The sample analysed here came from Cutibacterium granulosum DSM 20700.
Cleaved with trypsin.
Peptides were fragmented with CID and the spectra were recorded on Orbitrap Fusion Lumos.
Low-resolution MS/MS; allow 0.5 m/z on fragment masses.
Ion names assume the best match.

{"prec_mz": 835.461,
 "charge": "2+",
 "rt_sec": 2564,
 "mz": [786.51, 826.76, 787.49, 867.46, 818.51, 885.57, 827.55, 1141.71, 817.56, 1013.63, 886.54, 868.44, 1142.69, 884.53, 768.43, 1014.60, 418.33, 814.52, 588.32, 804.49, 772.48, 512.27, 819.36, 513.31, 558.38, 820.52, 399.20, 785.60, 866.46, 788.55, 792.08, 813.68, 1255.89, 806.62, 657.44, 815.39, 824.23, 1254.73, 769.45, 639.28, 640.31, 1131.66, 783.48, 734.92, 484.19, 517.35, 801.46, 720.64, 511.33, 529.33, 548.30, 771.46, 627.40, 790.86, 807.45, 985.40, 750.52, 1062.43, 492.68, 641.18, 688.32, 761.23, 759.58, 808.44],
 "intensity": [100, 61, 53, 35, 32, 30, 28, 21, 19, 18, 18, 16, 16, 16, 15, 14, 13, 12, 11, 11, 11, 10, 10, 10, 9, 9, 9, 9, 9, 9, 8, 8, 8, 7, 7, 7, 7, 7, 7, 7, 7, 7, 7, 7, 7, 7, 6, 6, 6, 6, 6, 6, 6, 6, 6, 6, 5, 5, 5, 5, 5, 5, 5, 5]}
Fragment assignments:
418.33 → y4
517.35 → y5
588.32 → y6
786.51 → y8
885.57 → y9
1013.63 → y10
1141.71 → y11
1254.73 → y12
771.46 → y15^2
529.33 → b5
657.44 → b6
884.53 → b8
399.20 → b4-17
511.33 → b5-18
512.27 → b5-17
639.28 → b6-18
640.31 → b6-17
768.43 → b7-17
866.46 → b8-18
867.46 → b8-17
826.76 → prec-18^2
787.49 → y8 isotope
868.44 → b8-17 isotope
886.54 → y9 isotope
1014.60 → y10 isotope
1142.69 → y11 isotope
First choice: QTGEIQQVPTAVSAIK - confident
Elemental formula: C72H124N20O25 | Theoretical neutral mass: 1668.9046 Da | Protein: tRNA pseudouridine synthase B (truB, U1GB22) | Position in protein: 110-125 | Order not shown by the fragments: T2-E4, P9-T10, S13-K16